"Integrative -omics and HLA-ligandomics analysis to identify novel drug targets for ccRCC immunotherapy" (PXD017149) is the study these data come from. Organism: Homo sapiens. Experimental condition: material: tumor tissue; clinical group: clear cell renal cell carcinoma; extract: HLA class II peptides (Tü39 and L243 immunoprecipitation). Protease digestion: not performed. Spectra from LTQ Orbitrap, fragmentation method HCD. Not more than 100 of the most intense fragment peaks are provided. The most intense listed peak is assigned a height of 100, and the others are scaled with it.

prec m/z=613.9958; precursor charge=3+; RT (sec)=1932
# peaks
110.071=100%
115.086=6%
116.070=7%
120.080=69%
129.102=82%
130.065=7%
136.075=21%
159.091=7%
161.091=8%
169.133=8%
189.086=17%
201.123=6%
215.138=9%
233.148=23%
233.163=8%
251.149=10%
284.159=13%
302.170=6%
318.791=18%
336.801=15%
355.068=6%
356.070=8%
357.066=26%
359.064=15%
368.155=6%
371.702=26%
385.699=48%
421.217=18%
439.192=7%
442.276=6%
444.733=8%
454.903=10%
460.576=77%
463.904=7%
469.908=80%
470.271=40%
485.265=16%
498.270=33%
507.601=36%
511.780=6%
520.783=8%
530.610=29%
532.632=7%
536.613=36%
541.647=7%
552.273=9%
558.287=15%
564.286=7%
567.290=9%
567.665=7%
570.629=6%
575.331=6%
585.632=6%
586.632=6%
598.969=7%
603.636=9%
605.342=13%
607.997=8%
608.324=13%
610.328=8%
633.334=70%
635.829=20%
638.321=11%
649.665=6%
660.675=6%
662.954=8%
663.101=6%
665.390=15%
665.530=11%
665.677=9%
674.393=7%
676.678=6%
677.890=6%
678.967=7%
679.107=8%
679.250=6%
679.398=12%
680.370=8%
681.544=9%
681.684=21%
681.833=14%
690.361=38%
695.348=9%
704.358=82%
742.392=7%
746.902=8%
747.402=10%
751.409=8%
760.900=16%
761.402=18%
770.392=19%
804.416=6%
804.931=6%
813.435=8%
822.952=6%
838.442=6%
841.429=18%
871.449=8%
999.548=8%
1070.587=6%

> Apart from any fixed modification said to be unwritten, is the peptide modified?
Nope.

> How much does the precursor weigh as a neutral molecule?
Result 1838.966 Da; calc: (m/z − 1.00728) × 3.

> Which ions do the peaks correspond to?
233.148: y2
871.449: y8
999.548: y9
1070.587: y10
470.271: b4
633.334: b5
770.392: b6
385.699: b6^2
841.429: b7
421.217: b7^2
485.265: b8^2
520.783: b9^2
635.829: b11^2
704.358: b12^2
760.900: b13^2
804.416: b14^2
215.138: y2-H2O
302.170: y3-H2O
511.780: b9-H2O^2
695.348: b12-H2O^2
442.276: a4
605.342: a5
742.392: a6
813.435: a7
608.324: precursor-NH3^3
368.155: TEH internal
439.192: ATEH internal
110.071: imm(H)
136.075: imm(Y)
761.402: b13^2 M+1

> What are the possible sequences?
RLAEYHAKATEHLSTL (confident)

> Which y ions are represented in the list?
y2, y8, y9 and y10.

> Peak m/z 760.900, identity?
The ion b13^2 accounts for m/z 760.900: the first 13 residues (RLAEYHAKATEHL), charge 2+.